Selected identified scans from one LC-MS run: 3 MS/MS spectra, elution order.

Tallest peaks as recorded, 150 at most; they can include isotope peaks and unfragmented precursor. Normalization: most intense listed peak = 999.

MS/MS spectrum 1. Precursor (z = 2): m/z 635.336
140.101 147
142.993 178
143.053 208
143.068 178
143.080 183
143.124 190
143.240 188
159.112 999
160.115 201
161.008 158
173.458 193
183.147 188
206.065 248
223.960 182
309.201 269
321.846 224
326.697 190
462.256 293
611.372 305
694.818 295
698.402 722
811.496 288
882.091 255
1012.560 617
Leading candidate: EQNSLSLLEAR(+10.01)
Reliability: 90%
Also possible: nothing close
PTMs: a heavy SILAC label on R11 | Calculated monoisotopic mass: 1268.6600 Da | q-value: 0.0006 | Protein: Arginine/serine-rich protein PNISR (PNISR, Q8TF01)
Fragment ions:
y6 698.402
y9 1012.560
y5 611.372
y7 811.496

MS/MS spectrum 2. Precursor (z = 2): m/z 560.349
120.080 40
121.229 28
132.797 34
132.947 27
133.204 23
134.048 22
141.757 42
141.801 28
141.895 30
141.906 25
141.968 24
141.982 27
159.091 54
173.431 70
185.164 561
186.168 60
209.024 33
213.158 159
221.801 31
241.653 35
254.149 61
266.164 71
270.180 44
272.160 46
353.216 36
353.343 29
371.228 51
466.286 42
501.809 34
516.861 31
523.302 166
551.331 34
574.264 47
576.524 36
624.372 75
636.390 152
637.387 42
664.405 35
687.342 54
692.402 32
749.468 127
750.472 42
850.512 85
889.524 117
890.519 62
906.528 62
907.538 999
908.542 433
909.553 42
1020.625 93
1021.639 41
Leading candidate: VIGTLLGTVDK(+4.03)
Reliability: 99%
Also possible: nothing close
PTMs: a SILAC label on K11 | Calculated monoisotopic mass: 1118.6849 Da | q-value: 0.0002 | Protein: Eukaryotic translation initiation factor 3 subunit F (EIF3F, O00303)
Fragment ions:
y9 907.538
a2 185.164
y9 13C 908.542
y5 523.302
b2 213.158
y6 636.390
y7 749.468
y9-H2O 889.524
y10 1020.625
y8 850.512
y2 266.164
y9-H2O 13C 890.519
internal IGT-H2O 254.149
a2 13C 186.168
b4 371.228
internal IGT 272.160
b3 270.180
y7 13C 750.472
y9 13C2 909.553
y4 466.286
b4-H2O 353.216
y10-H2O²⁺ 501.809

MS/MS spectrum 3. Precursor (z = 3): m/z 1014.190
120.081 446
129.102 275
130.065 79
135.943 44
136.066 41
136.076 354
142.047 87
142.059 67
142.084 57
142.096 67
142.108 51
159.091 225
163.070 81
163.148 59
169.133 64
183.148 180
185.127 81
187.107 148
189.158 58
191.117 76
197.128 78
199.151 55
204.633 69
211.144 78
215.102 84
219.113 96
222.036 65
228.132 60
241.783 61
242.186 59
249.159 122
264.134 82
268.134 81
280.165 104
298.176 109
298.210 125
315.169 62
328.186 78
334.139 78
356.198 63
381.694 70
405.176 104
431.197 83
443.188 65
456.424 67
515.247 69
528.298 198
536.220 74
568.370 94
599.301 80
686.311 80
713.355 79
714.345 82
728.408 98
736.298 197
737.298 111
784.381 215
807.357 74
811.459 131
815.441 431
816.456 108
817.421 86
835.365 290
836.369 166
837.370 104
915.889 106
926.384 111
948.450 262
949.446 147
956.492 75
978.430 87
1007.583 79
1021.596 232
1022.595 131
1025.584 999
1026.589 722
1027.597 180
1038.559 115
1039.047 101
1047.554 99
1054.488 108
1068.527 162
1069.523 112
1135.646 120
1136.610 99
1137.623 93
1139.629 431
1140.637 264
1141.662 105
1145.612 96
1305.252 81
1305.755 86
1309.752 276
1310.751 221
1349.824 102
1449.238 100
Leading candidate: AFADAMEVIPSTLAENAGLNPISTVTELR(+10.01)
Reliability: 90%
Also possible: nothing close
PTMs: a heavy SILAC label on R29 | Calculated monoisotopic mass: 3039.5462 Da | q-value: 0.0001 | Protein: T-complex protein 1 subunit delta (CCT4, P50991)
Fragment ions:
y9 1025.584
y9 13C 1026.589
F immonium 120.081
y7 815.441
y10 1139.629
b8 835.365
y10 13C 1140.637
b9 948.450
y4 528.298
b7 736.298
internal IP-CO 183.148
y9 13C2 1027.597
b8 13C 836.369
b9 13C 949.446
y2 298.210
b7 13C 737.298
internal IPS 298.176
internal IPS-H2O 280.165
b8 13C2 837.370
b4 405.176
y6 728.408
b2 219.113
internal AMEV 431.197
y1 185.127
internal PSTLAE 599.301
y9-H2O 1007.583
internal FAD 334.139
internal IP 211.144
a2 191.117
y6-NH3²⁺ 356.198
internal LN 228.132

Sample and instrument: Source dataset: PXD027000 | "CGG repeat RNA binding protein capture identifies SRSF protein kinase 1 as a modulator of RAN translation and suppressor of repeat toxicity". The sample material stems from Homo sapiens. Conditions of this sample: strain: HEK293T; material: cells; extract: FLAG pull-down of PP7-tagged RNA. Protein digestion was performed with trypsin. The spectra come from Orbitrap Fusion, and fragmentation was by HCD.